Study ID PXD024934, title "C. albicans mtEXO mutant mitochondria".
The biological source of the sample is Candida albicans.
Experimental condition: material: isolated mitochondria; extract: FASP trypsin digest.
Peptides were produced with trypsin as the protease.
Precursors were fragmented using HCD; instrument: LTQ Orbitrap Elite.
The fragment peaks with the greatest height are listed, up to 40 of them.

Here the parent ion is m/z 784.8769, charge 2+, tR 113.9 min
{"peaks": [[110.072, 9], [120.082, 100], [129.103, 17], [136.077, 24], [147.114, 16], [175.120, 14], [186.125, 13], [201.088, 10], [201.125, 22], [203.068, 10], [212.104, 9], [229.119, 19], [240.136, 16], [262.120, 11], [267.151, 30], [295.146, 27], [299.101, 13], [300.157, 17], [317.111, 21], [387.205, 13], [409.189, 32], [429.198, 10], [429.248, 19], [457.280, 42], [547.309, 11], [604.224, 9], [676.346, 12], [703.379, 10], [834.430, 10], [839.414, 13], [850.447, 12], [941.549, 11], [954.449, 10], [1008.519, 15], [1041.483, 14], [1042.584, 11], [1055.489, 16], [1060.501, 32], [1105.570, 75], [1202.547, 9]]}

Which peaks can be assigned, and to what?
y1 +R (175.120) | y6 (703.379) | y7 +F (850.447) | y9 +SA (1008.519) | y10 +P (1105.570) | b2 +DS (203.068) | b3 +N (317.111) | b3-18 (299.101) | imm. F (120.082)

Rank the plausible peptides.
1) DSNFPSAFAQELSR	confident, 99%